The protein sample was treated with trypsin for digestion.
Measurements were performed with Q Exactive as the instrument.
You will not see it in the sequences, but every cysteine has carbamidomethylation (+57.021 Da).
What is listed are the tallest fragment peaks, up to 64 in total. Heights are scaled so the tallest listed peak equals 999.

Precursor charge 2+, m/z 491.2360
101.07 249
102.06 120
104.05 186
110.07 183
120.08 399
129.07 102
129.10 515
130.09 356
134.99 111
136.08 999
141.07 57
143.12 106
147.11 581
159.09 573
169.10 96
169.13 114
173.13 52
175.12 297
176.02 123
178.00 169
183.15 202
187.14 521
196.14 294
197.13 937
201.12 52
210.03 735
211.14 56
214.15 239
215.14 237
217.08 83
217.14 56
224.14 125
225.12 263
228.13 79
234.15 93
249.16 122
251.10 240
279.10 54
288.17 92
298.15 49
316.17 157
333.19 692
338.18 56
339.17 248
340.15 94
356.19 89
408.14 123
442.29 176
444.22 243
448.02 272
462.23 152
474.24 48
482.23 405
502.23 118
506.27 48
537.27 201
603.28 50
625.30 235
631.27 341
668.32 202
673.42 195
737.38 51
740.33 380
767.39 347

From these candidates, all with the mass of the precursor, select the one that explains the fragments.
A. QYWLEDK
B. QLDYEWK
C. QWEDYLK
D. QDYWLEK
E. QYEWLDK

QLDYEWK, choice B.

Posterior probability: 0.99
Explained peaks:
147.11  y1
333.19  y2
462.23  y3
625.30  y4
740.33  y5
129.10  y1-H2O
130.09  y1-NH3
316.17  y2-NH3
444.22  y3-H2O
224.14  b2-H2O
225.12  b2-NH3
339.17  b3-H2O
340.15  b3-NH3
502.23  b4-H2O
631.27  b5-H2O
101.07  a1
214.15  a2
482.23  parent-H2O(2+)
251.10  DY-CO internal
279.10  DY internal
408.14  DYE internal
102.06  E immonium
136.08  Y immonium
159.09  W immonium